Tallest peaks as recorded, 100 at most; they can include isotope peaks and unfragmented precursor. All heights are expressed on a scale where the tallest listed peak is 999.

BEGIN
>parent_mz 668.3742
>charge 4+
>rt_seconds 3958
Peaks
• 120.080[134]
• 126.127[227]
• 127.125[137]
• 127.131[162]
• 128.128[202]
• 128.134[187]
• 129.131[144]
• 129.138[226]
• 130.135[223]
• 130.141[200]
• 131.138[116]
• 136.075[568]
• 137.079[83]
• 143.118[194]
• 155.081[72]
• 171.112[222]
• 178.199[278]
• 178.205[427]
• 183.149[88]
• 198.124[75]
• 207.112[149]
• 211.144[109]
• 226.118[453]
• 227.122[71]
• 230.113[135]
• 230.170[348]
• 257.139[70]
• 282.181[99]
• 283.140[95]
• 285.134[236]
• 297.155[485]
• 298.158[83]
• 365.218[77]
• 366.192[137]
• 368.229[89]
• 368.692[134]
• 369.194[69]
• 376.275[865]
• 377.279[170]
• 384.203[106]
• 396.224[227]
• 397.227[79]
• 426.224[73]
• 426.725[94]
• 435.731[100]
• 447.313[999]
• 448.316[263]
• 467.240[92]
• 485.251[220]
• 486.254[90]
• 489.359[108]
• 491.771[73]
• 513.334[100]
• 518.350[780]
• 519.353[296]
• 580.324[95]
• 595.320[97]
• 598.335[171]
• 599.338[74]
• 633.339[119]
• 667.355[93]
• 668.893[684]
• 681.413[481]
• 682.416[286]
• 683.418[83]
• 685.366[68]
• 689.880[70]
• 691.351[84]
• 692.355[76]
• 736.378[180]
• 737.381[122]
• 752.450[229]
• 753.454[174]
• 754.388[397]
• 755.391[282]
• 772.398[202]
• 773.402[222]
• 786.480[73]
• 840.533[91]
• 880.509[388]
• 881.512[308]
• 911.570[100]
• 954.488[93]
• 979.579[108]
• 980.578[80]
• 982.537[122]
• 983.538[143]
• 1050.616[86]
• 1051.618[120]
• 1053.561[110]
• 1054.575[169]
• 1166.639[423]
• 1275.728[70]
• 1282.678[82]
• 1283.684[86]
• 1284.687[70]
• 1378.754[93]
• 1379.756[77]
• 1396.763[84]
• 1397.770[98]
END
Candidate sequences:
* HFVTISSPLATQIPQAVGAAYAAK(tmt) (prob. 99%)
Modified residues: a TMT 6/10/11-plex tag on K24
Formula: C120[13C]4H197N30[15N]O34
Explained intensity: 73%
Bond coverage: 17 of 23
Protein match: 2-oxoisovalerate dehydrogenase subunit alpha, mitochondrial (Bckdha, P50136)
Observed mass: 2669.468 Da
Residues the ladder does not order: H1-F2, P8-L9, A10-Q12, P14-Q15, G18-A19
Annotated peaks:
  376.275 y1+
  447.313 y2+
  518.350 y3+
  681.413 y4+
  752.450 y5+
  880.509 y7+
  979.579 y8+
  1050.616 y9+
  1275.728 y11+
  285.134 b2+
  384.203 b3+
  485.251 b4+
  598.335 b5+
  685.366 b6+
  772.398 b7+
  982.537 b9+
  491.771 b9++
  1282.678 b12+
  366.192 b3-H2O+
  467.240 b4-H2O+
  580.324 b5-H2O+
  754.388 b7-H2O+
  426.224 b8-H2O++
  257.139 a2+
  143.118 internal AV-CO
  171.112 internal AV
  183.149 internal PL-CO
  198.124 internal PQ-CO
  211.144 internal PL
  226.118 internal PQ
  230.113 internal TQ
  282.181 internal PLA
  297.155 internal PQA
  396.224 internal PQAV
  120.080 imm. F
  136.075 imm. Y
  230.170 cleaved tag
  126.127 tag reporter
  127.125 tag reporter
  127.131 tag reporter
  128.128 tag reporter
  128.134 tag reporter
  129.131 tag reporter
  129.138 tag reporter
  130.135 tag reporter
  130.141 tag reporter
  131.138 tag reporter
  137.079 imm. Y isotope
  227.122 internal PQ isotope
  298.158 internal PQA isotope
  377.279 y1+ isotope
  397.227 internal PQAV isotope
  448.316 y2+ isotope
  486.254 b4+ isotope
  519.353 y3+ isotope
  599.338 b5+ isotope
  682.416 y4+ isotope
  683.418 y4+ 2nd isotope
  753.454 y5+ isotope
  755.391 b7-H2O+ isotope
  881.512 y7+ isotope
  980.578 y8+ isotope
  983.538 b9+ isotope
  1283.684 b12+ isotope
  1284.687 b12+ 2nd isotope

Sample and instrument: Species: Mus musculus. The sample: run type: fraction series; material: liver; genotype: Hlcs floxed; time: 24 h fasted; tmt mix: eGFP-injected control and iCre-injected Hlcs liver knockout; fraction: 10. Enzyme used for proteolysis: trypsin. Peptides were fragmented with HCD and the spectra were recorded on Orbitrap Fusion Lumos.